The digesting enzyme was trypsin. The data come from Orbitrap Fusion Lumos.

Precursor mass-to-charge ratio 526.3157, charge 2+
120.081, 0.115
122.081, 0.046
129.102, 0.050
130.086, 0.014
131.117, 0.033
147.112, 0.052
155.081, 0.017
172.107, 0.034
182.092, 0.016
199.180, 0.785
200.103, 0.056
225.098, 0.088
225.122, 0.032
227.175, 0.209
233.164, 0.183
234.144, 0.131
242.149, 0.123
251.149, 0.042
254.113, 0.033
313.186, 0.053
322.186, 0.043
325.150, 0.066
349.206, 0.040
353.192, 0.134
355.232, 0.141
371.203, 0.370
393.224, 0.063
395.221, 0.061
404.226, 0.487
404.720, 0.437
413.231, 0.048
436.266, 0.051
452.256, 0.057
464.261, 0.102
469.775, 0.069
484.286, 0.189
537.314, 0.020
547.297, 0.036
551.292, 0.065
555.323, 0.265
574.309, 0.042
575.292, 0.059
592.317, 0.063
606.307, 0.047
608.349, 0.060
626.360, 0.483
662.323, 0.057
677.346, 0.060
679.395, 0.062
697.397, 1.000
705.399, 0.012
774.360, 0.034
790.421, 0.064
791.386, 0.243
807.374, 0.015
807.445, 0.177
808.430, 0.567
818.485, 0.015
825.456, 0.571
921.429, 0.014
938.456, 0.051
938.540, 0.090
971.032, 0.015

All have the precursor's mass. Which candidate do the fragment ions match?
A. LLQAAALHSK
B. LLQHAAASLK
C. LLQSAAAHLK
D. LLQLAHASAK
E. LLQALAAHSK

Option: A; peptide: LLQAAALHSK.

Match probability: 0.99
Peaks accounted for: 697.40 is y7; 199.18 is a2; 825.46 is y8; 808.43 is y8-NH3; 404.23 is y8-H2O^2; 626.36 is y6; 404.72 is y8-NH3^2; 371.20 is y3; 555.32 is y5; 227.18 is b2; 484.29 is y4; 807.45 is y8-H2O; 355.23 is b3; 353.19 is y3-H2O; 234.14 is y2; 242.15 is int. LQ; 938.54 is y9; 225.10 is int. HS; 469.78 is y9^2; 393.22 is int. AALH; 608.35 is y6-H2O; 200.10 is int. QA; 313.19 is int. LQA; 147.11 is y1; 129.10 is y1-H2O; 413.23 is y8^2; 322.19 is int. ALH; 251.15 is int. LH; 349.21 is y7^2; 172.11 is int. QA-CO; 537.31 is y5-H2O; 818.49 is b8; 130.09 is y1-NH3